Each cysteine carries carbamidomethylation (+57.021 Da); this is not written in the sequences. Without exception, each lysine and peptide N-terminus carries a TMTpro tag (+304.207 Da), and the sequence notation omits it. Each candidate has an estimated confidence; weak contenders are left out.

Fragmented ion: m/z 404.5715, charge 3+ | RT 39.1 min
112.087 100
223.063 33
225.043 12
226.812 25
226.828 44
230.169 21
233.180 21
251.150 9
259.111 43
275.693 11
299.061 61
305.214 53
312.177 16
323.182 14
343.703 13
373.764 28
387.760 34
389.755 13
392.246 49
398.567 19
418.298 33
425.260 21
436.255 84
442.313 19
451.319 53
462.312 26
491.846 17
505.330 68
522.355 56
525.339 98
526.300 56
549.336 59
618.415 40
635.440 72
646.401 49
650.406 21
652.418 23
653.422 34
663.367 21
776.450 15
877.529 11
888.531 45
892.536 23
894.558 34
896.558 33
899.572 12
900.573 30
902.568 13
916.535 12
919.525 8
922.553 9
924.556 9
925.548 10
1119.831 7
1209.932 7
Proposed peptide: MLHTLHR
Est. probability: 0.95
Mods: only the fixed ones
Formula: C47[13C]7H91N15[15N]2O12S
Backbone bonds with an ion: 5 of 6
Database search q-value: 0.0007
Peak assignments:
* 112.087 = R-NH3 immonium
* 436.255 = b1
* 549.336 = b2
* 305.214 = tag ion
* 663.367 = y5
* 425.260 = y3
* 398.567 = precursor-H2O+++
* 312.177 = y2
* 776.450 = y6
* 323.182 = y5-H2O++
* 343.703 = b3++

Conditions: The protease used was trypsin. MS instrument: Orbitrap Fusion Lumos.